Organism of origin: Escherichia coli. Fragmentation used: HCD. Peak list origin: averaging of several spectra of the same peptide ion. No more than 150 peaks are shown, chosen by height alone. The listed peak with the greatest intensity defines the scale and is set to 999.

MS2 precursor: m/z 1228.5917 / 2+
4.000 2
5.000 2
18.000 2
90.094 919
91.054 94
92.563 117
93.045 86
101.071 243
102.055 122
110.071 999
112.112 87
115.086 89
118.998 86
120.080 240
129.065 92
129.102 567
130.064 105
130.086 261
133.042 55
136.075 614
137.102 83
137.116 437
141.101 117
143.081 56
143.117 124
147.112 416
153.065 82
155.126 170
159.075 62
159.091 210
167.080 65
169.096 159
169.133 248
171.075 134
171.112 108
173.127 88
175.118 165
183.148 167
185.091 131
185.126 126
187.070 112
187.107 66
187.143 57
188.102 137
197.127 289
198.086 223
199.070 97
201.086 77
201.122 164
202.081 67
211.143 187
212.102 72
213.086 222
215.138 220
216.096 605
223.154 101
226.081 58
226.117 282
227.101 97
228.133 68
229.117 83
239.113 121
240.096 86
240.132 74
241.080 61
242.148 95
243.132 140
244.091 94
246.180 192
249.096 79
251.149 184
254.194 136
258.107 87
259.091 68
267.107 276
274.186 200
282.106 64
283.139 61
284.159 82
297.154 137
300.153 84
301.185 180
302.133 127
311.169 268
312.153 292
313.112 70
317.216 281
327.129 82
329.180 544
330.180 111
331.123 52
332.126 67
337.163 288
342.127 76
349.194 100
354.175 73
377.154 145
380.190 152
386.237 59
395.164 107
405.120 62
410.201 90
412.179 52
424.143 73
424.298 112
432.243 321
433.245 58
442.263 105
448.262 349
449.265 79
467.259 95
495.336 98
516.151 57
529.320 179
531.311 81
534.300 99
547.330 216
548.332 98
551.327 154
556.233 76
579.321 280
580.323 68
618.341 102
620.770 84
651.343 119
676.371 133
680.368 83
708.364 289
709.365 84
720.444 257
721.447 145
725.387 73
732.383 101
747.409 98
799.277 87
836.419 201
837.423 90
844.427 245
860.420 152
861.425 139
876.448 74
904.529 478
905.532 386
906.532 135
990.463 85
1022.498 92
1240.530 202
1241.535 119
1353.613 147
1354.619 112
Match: NTLLHEQWCDLLEENSVDAVK
Posterior probability: 0.99
Modified residues: none | Molecular formula: C106H166N28O37S | Monoisotopic mass: 2455.1689 Da | Share of listed intensity explained: 40% | Backbone bonds with an ion: 17 of 20 | From protein: DNA-directed RNA polymerase subunit beta' (rpoC, P0A8T7) | Residues whose order the peaks leave open: N1-T2, C9-D10
Fragment matches:
- immonium Q, 101.07
- immonium E, 102.06
- immonium H, 110.07
- y1-18, 129.10
- y1-17, 130.09
- y1, 147.11
- immonium W, 159.09
- a2, 188.10
- b2-18, 198.09
- b2-17, 199.07
- b2, 216.10
- y2, 246.18
- a3, 301.19
- internal SVD, 302.13
- b3-18, 311.17
- b3-17, 312.15
- internal ENS-18, 313.11
- y3, 317.22
- b3, 329.18
- b3 M+1, 330.18
- internal ENS, 331.12
- internal CDL, 332.13
- internal HEQ-18, 377.15
- internal LHE, 380.19
- internal HEQ, 395.16
- internal WCD, 405.12
- y4, 432.24
- y4 M+1, 433.25
- b4, 442.26
- y5, 531.31
- a5, 551.33
- b5, 579.32
- b5 M+1, 580.32
- y6, 618.34
- b10^2+, 620.77
- a6, 680.37
- b6, 708.36
- b6 M+1, 709.37
- y7, 732.38
- b7, 836.42
- b7 M+1, 837.42
- y9, 990.46
- b8, 1022.50
- b10, 1240.53
- b10 M+1, 1241.54
- b11, 1353.61
- b11 M+1, 1354.62